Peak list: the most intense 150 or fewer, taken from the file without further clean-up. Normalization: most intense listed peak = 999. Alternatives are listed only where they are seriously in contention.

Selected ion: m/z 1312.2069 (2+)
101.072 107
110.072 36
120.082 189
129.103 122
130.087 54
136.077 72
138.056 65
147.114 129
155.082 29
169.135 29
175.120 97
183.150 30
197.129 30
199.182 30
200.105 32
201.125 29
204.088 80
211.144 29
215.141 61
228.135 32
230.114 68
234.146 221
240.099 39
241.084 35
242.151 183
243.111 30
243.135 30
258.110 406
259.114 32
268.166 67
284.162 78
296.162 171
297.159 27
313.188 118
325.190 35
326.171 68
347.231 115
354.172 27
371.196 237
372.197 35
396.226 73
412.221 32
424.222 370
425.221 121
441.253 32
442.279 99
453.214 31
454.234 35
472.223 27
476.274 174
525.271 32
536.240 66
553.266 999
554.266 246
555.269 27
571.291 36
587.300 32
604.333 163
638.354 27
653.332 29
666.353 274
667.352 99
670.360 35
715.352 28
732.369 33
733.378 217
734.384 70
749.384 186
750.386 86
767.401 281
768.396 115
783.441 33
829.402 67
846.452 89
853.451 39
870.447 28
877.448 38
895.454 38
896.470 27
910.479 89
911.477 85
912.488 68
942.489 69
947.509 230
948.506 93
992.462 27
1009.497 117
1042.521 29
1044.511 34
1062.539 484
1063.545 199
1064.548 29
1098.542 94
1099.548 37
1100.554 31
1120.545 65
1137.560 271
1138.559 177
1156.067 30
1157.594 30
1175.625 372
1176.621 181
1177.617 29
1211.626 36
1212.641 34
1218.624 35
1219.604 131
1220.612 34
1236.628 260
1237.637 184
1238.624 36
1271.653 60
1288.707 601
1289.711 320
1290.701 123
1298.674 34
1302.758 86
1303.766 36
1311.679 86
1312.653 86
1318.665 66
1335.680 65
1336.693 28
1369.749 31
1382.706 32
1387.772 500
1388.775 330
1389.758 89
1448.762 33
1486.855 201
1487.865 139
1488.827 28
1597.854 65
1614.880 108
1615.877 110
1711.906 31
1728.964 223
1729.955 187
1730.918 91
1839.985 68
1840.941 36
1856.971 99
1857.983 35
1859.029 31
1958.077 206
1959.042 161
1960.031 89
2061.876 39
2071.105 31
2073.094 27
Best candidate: (pyro)-QALQELTQNQVVLLDTLEQEISK (99%)
Modified residues: cyclisation to pyroglutamate on the N-terminus
Calculated monoisotopic mass: 2622.3752 Da
Species: Homo sapiens
Measured neutral mass: 2622.399 Da
Order not fixed by the main ion series: Q1-L3
Ion assignments: 147.11 (y1); 234.15 (y2); 347.23 (y3); 476.27 (y4); 604.33 (y5); 733.38 (y6); 846.45 (y7); 947.51 (y8); 1062.54 (y9); 1175.63 (y10); 1288.71 (y11); 1387.77 (y12); 1486.86 (y13); 1728.96 (y15); 1958.08 (y17); 296.16 (b3); 424.22 (b4); 553.27 (b5); 666.35 (b6); 767.40 (b7); 895.45 (b8); 1009.50 (b9); 1137.56 (b10); 1236.63 (b11); 129.10 (y1-H2O); 130.09 (y1-NH3); 587.30 (y5-NH3); 1369.75 (y12-H2O); 1711.91 (y15-NH3); 1839.99 (y16-NH3); 536.24 (b5-NH3); 749.38 (b7-H2O); 877.45 (b8-H2O); 992.46 (b9-NH3); 1120.55 (b10-NH3); 1218.62 (b11-H2O); 1219.60 (b11-NH3); 1318.67 (b12-NH3); 155.08 (a2); 268.17 (a3); 396.23 (a4); 525.27 (a5); 638.35 (a6); 197.13 (int. LT-H2O); 201.13 (int. IS); 215.14 (int. LT); 228.14 (int. QV); 230.11 (int. TQ); 240.10 (int. QE-H2O); 242.15 (int. LQ); 243.11 (int. QN); 243.14 (int. EL); 258.11 (int. QE); 313.19 (int. ALQ); 371.20 (int. LQE); 101.07 (immonium Q); 259.11 (int. QE+i); 372.20 (int. LQE+i); 425.22 (b4+i); 554.27 (b5+i); 555.27 (b5+2i); 667.35 (b6+i); 734.38 (y6+i); 750.39 (b7-H2O+i); 948.51 (y8+i); 1063.55 (y9+i); 1064.55 (y9+2i); 1138.56 (b10+i); 1176.62 (y10+i); 1177.62 (y10+2i); 1220.61 (b11-NH3+i); 1237.64 (b11+i); 1289.71 (y11+i); 1388.78 (y12+i); 1487.87 (y13+i); 1729.96 (y15+i)

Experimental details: Organism(s): Homo sapiens. Conditions of this sample: material: cell line; strain: IOSE397. Proteins were proteolysed with trypsin. The experiment used HCD for fragmentation.